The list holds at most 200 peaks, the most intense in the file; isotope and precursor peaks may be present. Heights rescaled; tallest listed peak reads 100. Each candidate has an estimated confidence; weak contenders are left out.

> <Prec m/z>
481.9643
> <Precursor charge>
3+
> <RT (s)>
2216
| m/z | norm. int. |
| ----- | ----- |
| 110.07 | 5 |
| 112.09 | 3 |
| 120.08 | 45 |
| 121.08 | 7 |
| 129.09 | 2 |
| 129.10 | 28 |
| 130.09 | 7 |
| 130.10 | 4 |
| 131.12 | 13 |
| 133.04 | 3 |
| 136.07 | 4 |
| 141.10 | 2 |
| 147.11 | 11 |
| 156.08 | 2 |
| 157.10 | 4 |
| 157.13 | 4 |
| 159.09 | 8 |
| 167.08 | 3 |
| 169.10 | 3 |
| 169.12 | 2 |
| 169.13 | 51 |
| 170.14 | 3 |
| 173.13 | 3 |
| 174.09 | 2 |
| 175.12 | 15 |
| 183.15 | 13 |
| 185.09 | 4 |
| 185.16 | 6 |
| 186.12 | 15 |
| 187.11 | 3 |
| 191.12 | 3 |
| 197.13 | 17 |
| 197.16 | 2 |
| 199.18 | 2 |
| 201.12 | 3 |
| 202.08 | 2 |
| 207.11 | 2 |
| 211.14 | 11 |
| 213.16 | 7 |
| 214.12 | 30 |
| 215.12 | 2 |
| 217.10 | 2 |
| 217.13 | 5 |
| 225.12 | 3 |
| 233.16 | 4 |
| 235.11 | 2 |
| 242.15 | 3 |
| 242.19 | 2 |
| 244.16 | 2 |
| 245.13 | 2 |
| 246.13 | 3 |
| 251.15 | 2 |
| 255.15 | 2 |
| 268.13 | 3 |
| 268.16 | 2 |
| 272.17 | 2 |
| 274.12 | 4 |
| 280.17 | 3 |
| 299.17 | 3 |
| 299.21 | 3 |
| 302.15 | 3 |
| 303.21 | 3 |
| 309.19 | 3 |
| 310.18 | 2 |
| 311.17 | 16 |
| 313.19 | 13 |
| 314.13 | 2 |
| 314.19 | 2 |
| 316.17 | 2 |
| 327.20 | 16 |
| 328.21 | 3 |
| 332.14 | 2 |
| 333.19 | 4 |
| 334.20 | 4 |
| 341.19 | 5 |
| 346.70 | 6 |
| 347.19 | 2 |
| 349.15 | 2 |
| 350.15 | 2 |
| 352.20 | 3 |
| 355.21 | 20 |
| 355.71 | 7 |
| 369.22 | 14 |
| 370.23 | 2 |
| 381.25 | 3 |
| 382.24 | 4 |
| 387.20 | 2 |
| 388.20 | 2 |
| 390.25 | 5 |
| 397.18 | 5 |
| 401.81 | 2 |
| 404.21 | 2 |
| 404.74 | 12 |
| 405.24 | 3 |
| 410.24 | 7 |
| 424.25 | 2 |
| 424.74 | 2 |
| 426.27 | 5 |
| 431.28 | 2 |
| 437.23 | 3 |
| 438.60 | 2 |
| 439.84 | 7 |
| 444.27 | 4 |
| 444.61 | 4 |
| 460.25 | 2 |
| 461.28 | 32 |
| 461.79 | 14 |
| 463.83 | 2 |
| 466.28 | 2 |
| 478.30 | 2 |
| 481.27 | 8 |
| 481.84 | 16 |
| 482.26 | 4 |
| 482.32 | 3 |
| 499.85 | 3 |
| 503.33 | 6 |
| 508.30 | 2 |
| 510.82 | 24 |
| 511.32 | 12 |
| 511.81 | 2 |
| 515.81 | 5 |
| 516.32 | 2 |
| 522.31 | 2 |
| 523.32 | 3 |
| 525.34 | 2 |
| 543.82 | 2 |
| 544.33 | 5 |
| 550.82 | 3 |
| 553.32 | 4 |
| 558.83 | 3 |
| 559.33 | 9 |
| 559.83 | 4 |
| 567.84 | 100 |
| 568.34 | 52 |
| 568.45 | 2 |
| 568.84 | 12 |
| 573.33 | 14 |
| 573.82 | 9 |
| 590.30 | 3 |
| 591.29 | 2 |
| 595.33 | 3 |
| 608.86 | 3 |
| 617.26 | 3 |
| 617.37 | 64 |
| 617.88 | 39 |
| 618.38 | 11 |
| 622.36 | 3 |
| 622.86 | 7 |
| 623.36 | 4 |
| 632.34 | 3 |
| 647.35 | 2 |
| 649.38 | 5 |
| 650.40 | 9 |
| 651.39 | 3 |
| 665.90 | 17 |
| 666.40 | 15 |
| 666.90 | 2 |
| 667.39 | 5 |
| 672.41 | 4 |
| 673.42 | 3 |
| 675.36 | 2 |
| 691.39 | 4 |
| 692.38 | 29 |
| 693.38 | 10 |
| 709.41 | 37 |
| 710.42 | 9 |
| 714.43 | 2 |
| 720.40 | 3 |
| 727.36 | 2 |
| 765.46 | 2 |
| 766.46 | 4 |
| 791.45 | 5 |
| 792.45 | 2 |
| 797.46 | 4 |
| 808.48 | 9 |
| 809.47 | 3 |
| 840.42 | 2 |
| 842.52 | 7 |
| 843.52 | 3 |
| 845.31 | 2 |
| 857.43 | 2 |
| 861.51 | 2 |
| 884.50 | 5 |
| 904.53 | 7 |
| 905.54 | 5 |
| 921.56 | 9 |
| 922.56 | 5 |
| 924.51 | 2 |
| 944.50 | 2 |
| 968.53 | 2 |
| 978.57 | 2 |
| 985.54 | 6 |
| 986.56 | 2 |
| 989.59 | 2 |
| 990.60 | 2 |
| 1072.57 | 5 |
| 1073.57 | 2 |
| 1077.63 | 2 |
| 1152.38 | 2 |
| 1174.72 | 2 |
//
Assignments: 175.12 = y1, 272.17 = y2, 369.22 = y3, 709.41 = y6, 355.21 = y6++, 808.48 = y7, 404.74 = y7++, 921.56 = y8, 461.28 = y8++, 510.82 = y9++, 567.84 = y10++, 617.37 = y11++, 665.90 = y12++, 444.27 = y12+++, 211.14 = b2, 424.25 = b4, 523.32 = b5, 255.15 = y2-NH3, 352.20 = y3-NH3, 508.30 = y4-NH3, 595.33 = y5-NH3, 691.39 = y6-H2O, 692.38 = y6-NH3, 346.70 = y6-NH3++, 791.45 = y7-NH3, 904.53 = y8-NH3, 558.83 = y10-H2O++, 559.33 = y10-NH3++, 608.86 = y11-NH3++, 183.15 = a2, 157.10 = int PS-CO, 167.08 = int PS-H2O, 169.13 = int PV-CO, 185.09 = int PS, 185.16 = int VL-CO, 186.12 = int VN-CO, 197.13 = int PV, 213.16 = int VL, 214.12 = int VN, 311.17 = int PVN, 313.19 = int VNV, 327.20 = int NVL, 341.19 = int PSR, 410.24 = int PVNV, 426.27 = int VNVL, 112.09 = immonium R-NH3, 170.14 = int PV-CO isotope, 215.12 = int VN isotope, 314.19 = int VNV isotope, 328.21 = int NVL isotope, 347.19 = y6-NH3++ isotope, 355.71 = y6++ isotope, 370.23 = y3 isotope, 405.24 = y7++ isotope, 444.61 = y12+++ isotope, 461.79 = y8++ isotope, 511.32 = y9++ isotope, 559.83 = y10-NH3++ isotope, 568.34 = y10++ isotope, 568.84 = y10++ 2nd isotope, 617.88 = y11++ isotope, 618.38 = y11++ 2nd isotope, 666.40 = y12++ isotope, 666.90 = y12++ 2nd isotope, 710.42 = y6 isotope, 792.45 = y7-NH3 isotope, 905.54 = y8-NH3 isotope, 922.56 = y8 isotope
Peptide: LPVNVLVPSRPPR (confidence 99%)
Formula: C66H114N20O16 | Calculated mass: 1442.8722 Da

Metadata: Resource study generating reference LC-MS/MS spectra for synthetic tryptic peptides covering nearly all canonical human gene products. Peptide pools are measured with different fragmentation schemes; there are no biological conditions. Conditions of this sample: run type: standard. Acquired with HCD fragmentation. Material: synthetic peptides.